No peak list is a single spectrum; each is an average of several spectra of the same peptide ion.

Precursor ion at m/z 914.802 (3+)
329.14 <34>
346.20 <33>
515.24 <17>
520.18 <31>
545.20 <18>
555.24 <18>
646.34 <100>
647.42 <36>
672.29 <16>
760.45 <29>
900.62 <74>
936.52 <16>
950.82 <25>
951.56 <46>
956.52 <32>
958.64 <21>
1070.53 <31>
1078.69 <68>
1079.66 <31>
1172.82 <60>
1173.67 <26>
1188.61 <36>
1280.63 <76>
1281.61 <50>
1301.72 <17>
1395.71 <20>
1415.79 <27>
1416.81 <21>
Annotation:
* 515.24 = y4
* 1280.63 = y10
* 1395.71 = y11 +D
* 900.62 = y15++
* 950.82 = y16++ +T
* 1078.69 = y19++ +GVV
* 1172.82 = y21++ +GM
* 1281.61 = y10 isotope
Plausible peptides:
1. VVVTGMGVVTPLGHDPDEFYNNLLR, 0.90
Modifications: none | Chemical formula: C123H192N32O37S | Calculated mass: 2741.3847 Da

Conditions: The sample comes from Zea mays. The peptide ions were fragmented by HCD. Fragment masses are of low resolution, good to about 0.5 m/z.